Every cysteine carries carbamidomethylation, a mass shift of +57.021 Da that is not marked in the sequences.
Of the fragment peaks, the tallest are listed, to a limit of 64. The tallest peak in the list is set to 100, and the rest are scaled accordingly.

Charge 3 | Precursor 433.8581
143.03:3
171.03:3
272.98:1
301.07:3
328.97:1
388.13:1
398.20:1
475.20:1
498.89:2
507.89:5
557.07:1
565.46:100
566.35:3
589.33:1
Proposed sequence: GLDENDWEGHK
P(correct): 0.85
Modifications: none
Molecular formula: C55H78N16O21
Calculated mass: 1298.5527 Da
Error: -0.2 ppm
Explained intensity: 85%
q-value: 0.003
Protein: Enolase (eno, P37869)
Precursor neutral mass: 1298.552 Da
Cleavage: one end was not made by the enzyme
Fragment matches: b2 = 171.03; y8²⁺ = 507.89; y9²⁺ = 565.46

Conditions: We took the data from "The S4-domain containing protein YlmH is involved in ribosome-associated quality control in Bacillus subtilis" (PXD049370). Source species: Bacillus subtilis subsp. subtilis str. 168. Sample conditions: strain: 168; material: cells; medium: LB; extract: anti-FLAG affinity pull-down, in-gel tryptic digest. Proteolytic enzyme: trypsin. MS instrument: Q Exactive Plus. Fragments were measured at unit resolution, so match them within 0.5 m/z.